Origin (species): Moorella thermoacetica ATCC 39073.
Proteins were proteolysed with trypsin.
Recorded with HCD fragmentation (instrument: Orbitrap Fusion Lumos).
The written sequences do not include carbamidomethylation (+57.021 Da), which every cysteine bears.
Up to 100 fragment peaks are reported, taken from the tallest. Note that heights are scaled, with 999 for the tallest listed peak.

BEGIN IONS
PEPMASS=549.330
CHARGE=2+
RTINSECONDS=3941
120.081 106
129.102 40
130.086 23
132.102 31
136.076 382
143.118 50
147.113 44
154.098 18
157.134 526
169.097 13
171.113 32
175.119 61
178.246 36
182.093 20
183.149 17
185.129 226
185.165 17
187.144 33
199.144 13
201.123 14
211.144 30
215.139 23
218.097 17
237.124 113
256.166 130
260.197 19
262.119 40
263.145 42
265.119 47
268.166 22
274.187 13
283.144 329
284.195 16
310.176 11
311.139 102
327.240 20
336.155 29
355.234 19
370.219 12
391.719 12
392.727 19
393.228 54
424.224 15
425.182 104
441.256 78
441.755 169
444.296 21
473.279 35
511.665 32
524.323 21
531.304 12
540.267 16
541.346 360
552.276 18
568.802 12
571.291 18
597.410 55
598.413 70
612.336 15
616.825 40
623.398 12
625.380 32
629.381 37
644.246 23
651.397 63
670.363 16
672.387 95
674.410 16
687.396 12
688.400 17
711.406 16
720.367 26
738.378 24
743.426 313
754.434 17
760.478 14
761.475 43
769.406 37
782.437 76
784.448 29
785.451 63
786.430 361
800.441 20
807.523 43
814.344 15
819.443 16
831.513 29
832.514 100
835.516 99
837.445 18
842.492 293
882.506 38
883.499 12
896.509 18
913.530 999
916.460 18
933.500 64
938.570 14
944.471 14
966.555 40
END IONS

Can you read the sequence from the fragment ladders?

The neutral mass is 1096.645 Da for the 2+ precursor at m/z 549.330.

y ladder (C-terminus first), start = water + proton (19.018):
y1 132.102: +113.084 = L/I
y2 263.145: +131.043 = M
y4 473.279: +210.134 = tentatively L/I + P, order unknown
y5 629.381: +156.102 = R
y6 743.426: +114.045 = N
y7 842.492: +99.066 = V
y8 913.530: +71.038 = A
Interval from the last y ion to the full peptide (MH+): 184.12 = tentatively A + L/I, order unknown

Take a proton (1.007) as the start and read the b series from the N-terminus:
b2 185.129: +184.122 = tentatively A + L/I, order unknown
b3 256.166: +71.037 = A
b4 355.234: +99.068 = V
b6 625.380: +270.146 = tentatively N + R, order unknown
b8 835.516: +210.136 = tentatively L/I + P, order unknown
b9 966.555: +131.039 = M
Gap between the last b ion and the whole peptide (MH+, less water): 113.09 = L/I

Reading, N- to C-terminus: {184.122}AVNR{210.136}ML (unresolved stretches are given as masses). I and L are not distinguished.

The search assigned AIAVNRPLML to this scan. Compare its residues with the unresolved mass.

AI accounts for the 184.122 gap (calc. 184.121).
PL accounts for the 210.136 gap (calc. 210.137).
The whole peptide comes to 1096.643 Da, against 1096.645 measured.

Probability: 99%
Identified fragments: y8 (913.530), a2 (157.134), y6 (743.426), y7 (842.492), b2 (185.129), b3 (256.166), b8 (835.516), int(AVNR) (441.256), a8 (807.523), y2 (263.145), b9 (966.555), y5 (629.381), y4 (473.279), b6 (625.380), y1 (132.102), a4 (327.240), b4 (355.234), y8-17 (896.509), int(IAV) (284.195), int(VNR) (370.219)